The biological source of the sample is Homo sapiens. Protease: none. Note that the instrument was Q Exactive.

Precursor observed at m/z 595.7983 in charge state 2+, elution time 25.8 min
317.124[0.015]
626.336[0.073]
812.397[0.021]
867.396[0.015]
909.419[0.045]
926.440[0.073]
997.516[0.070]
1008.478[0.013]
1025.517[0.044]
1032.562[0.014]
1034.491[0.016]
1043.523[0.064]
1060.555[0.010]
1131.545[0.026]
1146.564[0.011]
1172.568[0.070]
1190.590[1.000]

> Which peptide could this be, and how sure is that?
- RPRTDGENVF, 99%

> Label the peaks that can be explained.
y9 (1034.49), b5 (626.34), b7 (812.40), b8 (926.44), b9 (1025.52), b8-NH3 (909.42), b9-NH3 (1008.48), a9 (997.52), p (1190.59)

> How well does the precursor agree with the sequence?
Referenced to the computed m/z of 595.7993, the error is -1.6 ppm.

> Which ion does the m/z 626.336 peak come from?
Identity of m/z 626.336: b5 - the first 5 residues (RPRTD), charge 1+.